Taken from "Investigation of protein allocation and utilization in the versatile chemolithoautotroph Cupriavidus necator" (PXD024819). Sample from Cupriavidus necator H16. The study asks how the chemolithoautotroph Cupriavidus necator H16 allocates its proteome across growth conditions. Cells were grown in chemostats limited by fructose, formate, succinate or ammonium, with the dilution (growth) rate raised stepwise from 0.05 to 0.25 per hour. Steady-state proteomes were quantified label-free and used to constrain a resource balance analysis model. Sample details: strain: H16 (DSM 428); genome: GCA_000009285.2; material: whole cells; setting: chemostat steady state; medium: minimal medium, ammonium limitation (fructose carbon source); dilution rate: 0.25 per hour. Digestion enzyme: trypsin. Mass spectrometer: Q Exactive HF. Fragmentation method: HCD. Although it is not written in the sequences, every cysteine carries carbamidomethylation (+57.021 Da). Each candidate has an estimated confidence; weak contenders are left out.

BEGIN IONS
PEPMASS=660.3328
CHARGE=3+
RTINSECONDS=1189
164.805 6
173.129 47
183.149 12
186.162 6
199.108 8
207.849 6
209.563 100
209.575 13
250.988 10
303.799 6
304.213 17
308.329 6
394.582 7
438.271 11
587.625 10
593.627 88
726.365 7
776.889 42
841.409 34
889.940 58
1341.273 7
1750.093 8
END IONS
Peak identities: 438.271 is y4 | 726.365 is y13^2 | 776.889 is y14^2 | 841.409 is y15^2 | 889.940 is y16^2 | 593.627 is y16^3 | 173.129 is a2
Call: SLPETQAATERENNPPPK (prob. 0.90)
Formula: C83H135N25O31
Error: +0.5 ppm
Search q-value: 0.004
Taxon: Cupriavidus necator
Residues the ladder does not order: S1-L2, Q6-N14, P15-K18